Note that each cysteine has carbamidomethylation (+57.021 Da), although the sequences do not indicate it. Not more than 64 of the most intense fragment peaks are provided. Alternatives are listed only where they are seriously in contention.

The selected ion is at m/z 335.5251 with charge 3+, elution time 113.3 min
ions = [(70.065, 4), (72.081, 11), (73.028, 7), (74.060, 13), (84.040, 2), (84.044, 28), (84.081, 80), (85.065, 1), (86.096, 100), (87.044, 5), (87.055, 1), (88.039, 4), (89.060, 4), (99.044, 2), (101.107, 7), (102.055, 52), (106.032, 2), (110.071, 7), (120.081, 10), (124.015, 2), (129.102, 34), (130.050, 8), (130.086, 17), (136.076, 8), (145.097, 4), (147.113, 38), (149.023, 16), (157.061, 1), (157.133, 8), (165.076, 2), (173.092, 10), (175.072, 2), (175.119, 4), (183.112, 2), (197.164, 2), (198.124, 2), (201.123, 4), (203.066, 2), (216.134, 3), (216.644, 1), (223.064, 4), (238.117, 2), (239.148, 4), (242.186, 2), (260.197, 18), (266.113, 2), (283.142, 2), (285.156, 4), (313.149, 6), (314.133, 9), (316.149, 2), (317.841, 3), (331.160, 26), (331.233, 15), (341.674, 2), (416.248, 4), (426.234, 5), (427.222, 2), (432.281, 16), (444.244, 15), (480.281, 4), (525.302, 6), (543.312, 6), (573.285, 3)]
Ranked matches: {"KSDLETAIK": "99%"}
Theoretical neutral mass: 1003.5550 Da
Bond coverage: 7 of 8
Order not shown by the fragments: K1-S2
Annotated peaks:
- 147.113: y1
- 74.060: y1^2
- 260.197: y2
- 331.233: y3
- 432.281: y4
- 216.644: y4^2
- 216.134: b2
- 331.160: b3
- 444.244: b4
- 573.285: b5
- 129.102: y1-H2O
- 130.086: y1-NH3
- 242.186: y2-H2O
- 543.312: y5-H2O
- 198.124: b2-H2O
- 313.149: b3-H2O
- 314.133: b3-NH3
- 426.234: b4-H2O
- 427.222: b4-NH3
- 101.107: a1
- 416.248: a4
- 145.097: internal TA-CO
- 173.092: internal TA
- 175.072: internal SD-CO
- 203.066: internal SD
- 316.149: internal SDL
- 84.044: imm(E-H2O)
- 84.081: imm(K-NH3)
- 86.096: imm(L/I)
- 88.039: imm(D)
- 102.055: imm(E)

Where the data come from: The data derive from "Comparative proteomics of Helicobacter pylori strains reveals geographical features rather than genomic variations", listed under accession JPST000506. Sample conditions: organism: Helicobacter pylori. Proteins were proteolysed with trypsin.